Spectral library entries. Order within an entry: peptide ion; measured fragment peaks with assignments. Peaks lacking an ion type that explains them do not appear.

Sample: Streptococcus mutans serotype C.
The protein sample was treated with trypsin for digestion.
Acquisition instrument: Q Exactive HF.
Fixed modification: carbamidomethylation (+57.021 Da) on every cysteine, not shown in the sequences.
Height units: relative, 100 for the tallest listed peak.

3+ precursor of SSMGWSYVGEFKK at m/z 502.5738
m/z 104.053 intensiteit 66 <imm(M)>
m/z 120.081 intensiteit 21 <imm(F)>
m/z 129.102 intensiteit 99 <y1-H2O>
m/z 130.087 intensiteit 16 <y1-NH3>
m/z 136.076 intensiteit 96 <imm(Y)>
m/z 147.076 intensiteit 76 <a2>
m/z 147.113 intensiteit 24 <y1>
m/z 159.091 intensiteit 86 <imm(W)>
m/z 175.071 intensiteit 45 <b2>
m/z 216.113 intensiteit 38 <internal GW-CO>
m/z 223.108 intensiteit 19 <internal SY-CO>
m/z 244.108 intensiteit 36 <internal GW>
m/z 251.102 intensiteit 12 <internal SY>
m/z 275.208 intensiteit 26 <y2>
m/z 276.171 intensiteit 40 <internal FK>
m/z 422.275 intensiteit 30 <y3>
m/z 608.340 intensiteit 100 <y5>
m/z 707.410 intensiteit 67 <y6>
m/z 870.472 intensiteit 40 <y7>
m/z 957.504 intensiteit 82 <y8>
m/z 1200.604 intensiteit 21 <y10>
Conf.: 0.99

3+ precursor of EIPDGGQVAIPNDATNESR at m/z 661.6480
m/z 175.118 intensiteit 26 <y1>
m/z 215.138 intensiteit 55 <a2>
m/z 262.150 intensiteit 22 <y2>
m/z 327.131 intensiteit 19 <internal PND>
m/z 455.189 intensiteit 45 <internal PDGGQ>
m/z 502.227 intensiteit 18 <y9++>
m/z 554.255 intensiteit 39 <internal PDGGQV>
m/z 606.283 intensiteit 19 <y5>
m/z 677.320 intensiteit 45 <y6>
m/z 679.302 intensiteit 13 <b7-H2O>
m/z 697.310 intensiteit 13 <b7>
m/z 778.376 intensiteit 14 <b8-H2O>
m/z 792.348 intensiteit 45 <y7>
m/z 867.421 intensiteit 20 <b9>
m/z 906.385 intensiteit 31 <y8>
m/z 1003.442 intensiteit 100 <y9>
Conf.: 0.90

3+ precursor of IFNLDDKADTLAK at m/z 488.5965
m/z 120.081 intensiteit 100 <imm(F)>
m/z 129.102 intensiteit 44 <y1-H2O>
m/z 130.086 intensiteit 23 <y1-NH3>
m/z 147.113 intensiteit 27 <y1>
m/z 200.139 intensiteit 36 <y2-H2O>
m/z 201.123 intensiteit 6 <y2-NH3>
m/z 218.150 intensiteit 23 <y2>
m/z 228.133 intensiteit 11 <internal NL>
m/z 233.165 intensiteit 41 <a2>
m/z 261.160 intensiteit 8 <b2>
m/z 262.118 intensiteit 28 <internal FN>
m/z 331.234 intensiteit 4 <y3>
m/z 375.202 intensiteit 5 <b3>
m/z 431.238 intensiteit 4 <y8++>
m/z 432.284 intensiteit 12 <y4>
m/z 545.295 intensiteit 12 <y10++>
m/z 547.308 intensiteit 10 <y5>
m/z 602.315 intensiteit 14 <y11++>
m/z 618.346 intensiteit 26 <y6>
m/z 675.848 intensiteit 9 <y12++>
m/z 676.350 intensiteit 10 <y12++ 13C>
m/z 746.445 intensiteit 9 <y7>
m/z 861.467 intensiteit 13 <y8>
m/z 958.479 intensiteit 5 <y9-H2O>
m/z 976.493 intensiteit 25 <y9>
m/z 1089.579 intensiteit 7 <y10>
Conf.: 0.99

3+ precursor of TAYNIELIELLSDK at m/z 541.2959
m/z 129.102 intensiteit 17 <y1-H2O>
m/z 136.076 intensiteit 100 <imm(Y)>
m/z 145.096 intensiteit 11 <a2>
m/z 147.113 intensiteit 10 <y1>
m/z 173.092 intensiteit 11 <b2>
m/z 262.140 intensiteit 10 <y2>
m/z 349.170 intensiteit 42 <y3>
m/z 356.219 intensiteit 11 <internal IEL>
m/z 462.252 intensiteit 16 <y4>
m/z 575.341 intensiteit 30 <y5>
m/z 704.380 intensiteit 33 <y6>
Conf.: 0.99